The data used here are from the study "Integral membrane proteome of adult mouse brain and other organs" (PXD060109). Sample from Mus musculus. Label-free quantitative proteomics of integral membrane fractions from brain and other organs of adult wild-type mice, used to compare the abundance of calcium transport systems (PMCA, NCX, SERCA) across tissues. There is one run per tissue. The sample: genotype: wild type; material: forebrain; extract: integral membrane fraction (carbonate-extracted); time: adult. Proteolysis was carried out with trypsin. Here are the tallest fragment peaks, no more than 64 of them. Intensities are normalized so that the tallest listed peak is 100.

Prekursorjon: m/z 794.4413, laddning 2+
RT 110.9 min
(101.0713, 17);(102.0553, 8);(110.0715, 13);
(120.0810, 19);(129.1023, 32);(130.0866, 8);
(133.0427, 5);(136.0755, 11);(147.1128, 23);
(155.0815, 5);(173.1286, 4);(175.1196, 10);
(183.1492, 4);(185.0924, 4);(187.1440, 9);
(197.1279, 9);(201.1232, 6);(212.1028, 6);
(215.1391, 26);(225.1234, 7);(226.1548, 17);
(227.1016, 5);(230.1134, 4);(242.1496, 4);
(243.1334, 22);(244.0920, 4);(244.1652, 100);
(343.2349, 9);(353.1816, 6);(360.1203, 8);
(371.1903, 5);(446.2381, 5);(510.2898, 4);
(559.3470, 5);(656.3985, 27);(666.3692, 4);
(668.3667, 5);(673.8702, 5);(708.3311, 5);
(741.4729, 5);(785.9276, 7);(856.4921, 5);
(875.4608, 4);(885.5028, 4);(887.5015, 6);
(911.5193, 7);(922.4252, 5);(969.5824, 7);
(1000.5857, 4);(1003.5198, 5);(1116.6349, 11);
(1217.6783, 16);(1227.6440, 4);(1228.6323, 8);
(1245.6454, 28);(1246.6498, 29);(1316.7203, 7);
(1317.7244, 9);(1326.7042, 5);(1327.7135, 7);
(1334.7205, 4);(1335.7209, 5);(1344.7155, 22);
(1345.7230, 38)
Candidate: ELQTFIDRLEVPK (99%)
Modifications: none | Formula: C72H118N18O22 | Error: +0.8 ppm | Share of listed intensity explained: 74% | Backbone bonds with an ion: 10 of 12 | Protein match: Microtubule cross-linking factor 3 (Mtcl3, Q6NZL0) | Position in protein: 882-894 | Taxon: Mus musculus | Observed mass: 1586.868 Da | Order not shown by the fragments: E1-L2, L9-E10
Peak identities: imm(Q) 101.0713; a1 102.0553; imm(F) 120.0810; y1-18 129.1023; y1-17 130.0866; y1 147.1128; int VP 197.1279; int QT-18 212.1028; a2 215.1391; b2-18 225.1234; y2-18 226.1548; int QT 230.1134; int LQ 242.1496; b2 243.1334; y2 244.1652; y3 343.2349; b3-18 353.1816; b3 371.1903; y6 741.4729; precursor-17(2+) 785.9276; y7 856.4921; y8 969.5824; b8 1003.5198; y9 1116.6349; y10 1217.6783; b10-18 1227.6440; b10-17 1228.6323; b10 1245.6454; b10 isotope 1246.6498; a11 1316.7203; a11 isotope 1317.7244; b11-18 1326.7042; b11-17 1327.7135; b11 1344.7155; y11 1345.7230